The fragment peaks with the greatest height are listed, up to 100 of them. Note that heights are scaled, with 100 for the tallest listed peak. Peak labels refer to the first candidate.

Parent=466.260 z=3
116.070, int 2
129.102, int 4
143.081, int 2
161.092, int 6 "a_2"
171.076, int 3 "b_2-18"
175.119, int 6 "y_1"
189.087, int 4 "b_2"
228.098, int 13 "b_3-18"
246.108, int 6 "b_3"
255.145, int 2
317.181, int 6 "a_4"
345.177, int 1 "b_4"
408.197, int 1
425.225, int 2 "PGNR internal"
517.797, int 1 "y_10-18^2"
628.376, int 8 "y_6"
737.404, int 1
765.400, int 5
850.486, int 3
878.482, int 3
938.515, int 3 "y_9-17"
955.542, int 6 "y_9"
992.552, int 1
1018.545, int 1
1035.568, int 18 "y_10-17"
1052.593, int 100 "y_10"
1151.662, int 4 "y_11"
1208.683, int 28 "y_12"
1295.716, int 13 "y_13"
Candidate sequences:
1. TSGVPGNRPGSVIR [99%]
Calculated monoisotopic mass: 1395.7583 Da | Intensity explained: 90% | Bonds covered: 7 of 13

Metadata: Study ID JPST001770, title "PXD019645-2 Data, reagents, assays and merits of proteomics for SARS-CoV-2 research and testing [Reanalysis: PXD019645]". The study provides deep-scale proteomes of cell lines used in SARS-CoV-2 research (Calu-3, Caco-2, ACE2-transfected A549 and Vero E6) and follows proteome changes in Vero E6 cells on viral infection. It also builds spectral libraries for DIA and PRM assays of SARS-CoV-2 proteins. The enzyme used for digestion was trypsin. Spectrometer: Orbitrap Fusion Lumos.